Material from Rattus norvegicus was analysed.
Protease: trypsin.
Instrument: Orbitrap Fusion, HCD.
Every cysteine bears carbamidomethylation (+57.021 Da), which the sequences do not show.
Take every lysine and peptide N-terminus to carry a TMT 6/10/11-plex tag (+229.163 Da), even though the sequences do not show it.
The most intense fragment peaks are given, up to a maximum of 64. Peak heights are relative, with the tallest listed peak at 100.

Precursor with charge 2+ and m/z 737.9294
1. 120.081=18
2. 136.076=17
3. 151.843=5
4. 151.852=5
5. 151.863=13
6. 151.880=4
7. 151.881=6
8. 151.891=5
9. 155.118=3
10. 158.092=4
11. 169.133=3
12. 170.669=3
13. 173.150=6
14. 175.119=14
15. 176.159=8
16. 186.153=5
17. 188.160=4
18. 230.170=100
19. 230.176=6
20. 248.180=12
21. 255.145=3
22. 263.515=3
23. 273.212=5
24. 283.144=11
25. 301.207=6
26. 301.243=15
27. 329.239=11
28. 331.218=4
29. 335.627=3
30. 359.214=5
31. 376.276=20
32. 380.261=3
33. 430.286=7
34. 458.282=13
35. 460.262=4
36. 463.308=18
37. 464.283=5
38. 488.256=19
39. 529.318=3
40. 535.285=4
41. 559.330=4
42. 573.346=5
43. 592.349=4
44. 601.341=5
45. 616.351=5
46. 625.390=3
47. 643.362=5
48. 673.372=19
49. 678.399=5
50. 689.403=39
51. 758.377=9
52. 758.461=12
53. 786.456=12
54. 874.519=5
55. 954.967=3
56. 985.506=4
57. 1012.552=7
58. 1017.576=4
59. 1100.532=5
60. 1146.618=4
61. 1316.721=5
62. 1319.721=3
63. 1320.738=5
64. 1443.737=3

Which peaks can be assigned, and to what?
tag ion at 230.170, a1 at 301.243, b1 at 329.239, y1 at 376.276, a2 at 430.286, b2 at 458.282, y2 at 463.308, b3 at 559.330, y3 at 592.349, b4 at 616.351, b5 at 673.372, y4 at 689.403, a6 at 758.461, b6 at 786.456, b8 at 1012.552, y8 at 1017.576, y9 at 1146.618

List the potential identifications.
VETGGLPESK
Certainty: secure

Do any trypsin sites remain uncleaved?
No, none.